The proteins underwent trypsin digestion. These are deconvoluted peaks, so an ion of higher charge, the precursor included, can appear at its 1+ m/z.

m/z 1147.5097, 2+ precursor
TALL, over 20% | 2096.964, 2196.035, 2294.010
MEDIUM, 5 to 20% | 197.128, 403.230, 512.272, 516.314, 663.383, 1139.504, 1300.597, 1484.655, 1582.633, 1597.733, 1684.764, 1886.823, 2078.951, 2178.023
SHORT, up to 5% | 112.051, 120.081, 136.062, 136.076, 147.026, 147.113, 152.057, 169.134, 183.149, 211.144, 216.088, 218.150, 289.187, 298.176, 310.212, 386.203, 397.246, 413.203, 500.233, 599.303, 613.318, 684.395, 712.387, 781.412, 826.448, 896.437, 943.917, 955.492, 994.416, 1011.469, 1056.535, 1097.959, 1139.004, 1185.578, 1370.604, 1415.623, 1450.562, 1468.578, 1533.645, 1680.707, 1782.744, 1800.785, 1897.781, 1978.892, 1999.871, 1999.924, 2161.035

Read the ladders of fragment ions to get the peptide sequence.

Since the precursor at m/z 1147.5097 has charge 2+, its neutral mass is 2293.005 Da.

y ladder from the C-terminus, baseline water + proton = 19.018:
y1 147.113: +128.095 = K
y2 218.150: +71.037 = A
y3 289.187: +71.037 = A
y4 403.230: +114.043 = N
y5 516.314: +113.084 = L/I
y6 663.383: +147.069 = F
y7 826.448: +163.065 = Y
y8 955.492: +129.044 = E
y9 1056.535: +101.043 = T
y10 1185.578: +129.043 = E
y11 1300.597: +115.019 = D
y12 1415.623: +115.026 = D
y13 1582.633: +167.010 = S(+79.97)
y15 1782.744: +200.111 = a gap consistent with L/I + S, or T + V
y16 1897.781: +115.037 = D
Going from the last y ion to the whole peptide (MH+): 396.23 = a stretch of undetermined residues

The b ions, taken from the N-terminus, build up from a proton (1.007):
b2 197.128: +196.121 = a gap consistent with P + V
b3 310.212: +113.084 = L/I
b4 397.246: +87.034 = S
b5 512.272: +115.026 = D
b6 599.303: +87.031 = S
b7 712.387: +113.084 = L/I
b? 994.416: +282.029 = a stretch of undetermined residues
b? 1468.578: +474.162 = a stretch of undetermined residues

These steps get as far as (196.121 Da)LSDSLS[+79.9663]DDETEYFLNAAK, leaving the gaps open. L is written for L/I.

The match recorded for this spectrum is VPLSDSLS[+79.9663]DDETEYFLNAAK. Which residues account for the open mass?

VP accounts for the 196.121 gap (calc. 196.121).
The whole peptide comes to 2293.004 Da, against 2293.005 measured.

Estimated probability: 99%
Annotated peaks:
- 120.08: imm F
- 136.08: imm Y
- 147.11: y1
- 169.13: a2
- 183.15: PL-CO internal
- 197.13: b2
- 211.14: PL internal
- 218.15: y2
- 289.19: y3
- 298.18: PLS internal
- 310.21: b3
- 386.20: y4-NH3
- 397.25: b4
- 403.23: y4
- 413.20: PLSD internal
- 500.23: PLSDS internal
- 512.27: b5
- 516.31: y5
- 599.30: b6
- 613.32: PLSDSL internal
- 663.38: y6
- 684.40: a7
- 712.39: b7
- 781.41: b8-H3PO4
- 826.45: y7
- 896.44: b9-H3PO4
- 943.92: y17-H3PO4++
- 955.49: y8
- 994.42: b9
- 1011.47: b10-H3PO4
- 1056.54: y9
- 1139.00: p-NH3++
- 1139.50: p-NH3++ isotope
- 1185.58: y10
- 1300.60: y11
- 1370.60: b13-H3PO4
- 1415.62: y12
- 1450.56: b13-H2O
- 1468.58: b13
- 1484.66: y13-H3PO4
- 1533.65: b14-H3PO4
- 1582.63: y13
- 1597.73: y14-H3PO4
- 1684.76: y15-H3PO4
- 1782.74: y15
- 1886.82: y17-H3PO4
- 1897.78: y16
- 1978.89: b18-H3PO4
- 1999.92: y18-H3PO4
- 2096.96: y19-H3PO4
- 2294.01: p